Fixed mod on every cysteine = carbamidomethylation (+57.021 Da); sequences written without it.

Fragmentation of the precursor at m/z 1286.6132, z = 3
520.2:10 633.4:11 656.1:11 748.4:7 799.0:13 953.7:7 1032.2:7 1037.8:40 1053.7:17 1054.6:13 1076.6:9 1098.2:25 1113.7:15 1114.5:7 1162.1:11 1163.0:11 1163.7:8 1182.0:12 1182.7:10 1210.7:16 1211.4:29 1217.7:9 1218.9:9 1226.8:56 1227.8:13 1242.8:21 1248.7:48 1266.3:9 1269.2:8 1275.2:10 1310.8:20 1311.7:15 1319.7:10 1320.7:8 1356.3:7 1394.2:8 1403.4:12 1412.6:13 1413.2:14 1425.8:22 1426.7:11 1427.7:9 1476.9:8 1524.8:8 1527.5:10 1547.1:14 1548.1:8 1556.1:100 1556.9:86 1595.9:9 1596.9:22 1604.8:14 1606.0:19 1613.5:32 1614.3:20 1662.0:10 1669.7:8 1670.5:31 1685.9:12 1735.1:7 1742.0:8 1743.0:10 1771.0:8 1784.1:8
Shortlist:
* DLSGFIDGTENAADEESRQNIAVDKETGGSYVITQK (90%)
Precursor error: -1.6 ppm | Share of listed intensity explained: 53% | Bonds covered: 19 of 35 | Observed mass: 3856.818 Da
Explained peaks:
520.2 10 b5
633.4 11 b6
656.1 11 y12++
748.4 7 b7
799.0 13 unknown
953.7 7 unknown
1032.2 7 unknown
1037.8 40 y29+++
1053.7 17 y10
1054.6 13 y10 isotope
1076.6 9 unknown
1098.2 25 unknown
1113.7 15 y31+++
1114.5 7 unknown
1162.1 11 y21++
1163.0 11 y32+++
1163.7 8 unknown
1182.0 12 y33+++
1182.7 10 y11
1210.7 16 unknown
1211.4 29 unknown
1217.7 9 unknown
1218.9 9 unknown
1226.8 56 y22++
1227.8 13 unknown
1242.8 21 unknown
1248.7 48 y35+++
1266.3 9 unknown
1269.2 8 unknown
1275.2 10 unknown
1310.8 20 y12
1311.7 15 y12 isotope
1319.7 10 y24++
1320.7 8 unknown
1356.3 7 unknown
1394.2 8 b26-H2O++
1403.4 12 b26++ or y26-H2O++
1412.6 13 y26++
1413.2 14 unknown
1425.8 22 y13
1426.7 11 y13 isotope
1427.7 9 unknown
1476.9 8 y27++
1524.8 8 y14
1527.5 10 y28++
1547.1 14 unknown
1548.1 8 unknown
1556.1 100 y29++
1556.9 86 unknown
1595.9 9 y15
1596.9 22 unknown
1604.8 14 unknown
1606.0 19 unknown
1613.5 32 y30++
1614.3 20 unknown
1662.0 10 unknown
1669.7 8 y31++
1670.5 31 unknown
1685.9 12 unknown
1735.1 7 unknown
1742.0 8 b33++
1743.0 10 unknown
1771.0 8 unknown
1784.1 8 unknown

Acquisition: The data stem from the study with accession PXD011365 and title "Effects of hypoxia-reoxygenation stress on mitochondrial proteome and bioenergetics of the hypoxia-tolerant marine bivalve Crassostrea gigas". Material from Magallana gigas was analysed. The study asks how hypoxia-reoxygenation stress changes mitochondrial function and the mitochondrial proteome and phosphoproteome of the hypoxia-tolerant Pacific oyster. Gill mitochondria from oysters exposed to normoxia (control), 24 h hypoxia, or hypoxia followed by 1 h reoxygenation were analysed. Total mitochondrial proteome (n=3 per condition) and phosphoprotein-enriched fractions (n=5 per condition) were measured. Recorded for this sample: material: gill mitochondria; extract: phosphoprotein-enriched mitochondrial proteins. The proteins were cleaved with trypsin. Fragments were measured at unit resolution, so match them within 0.5 m/z.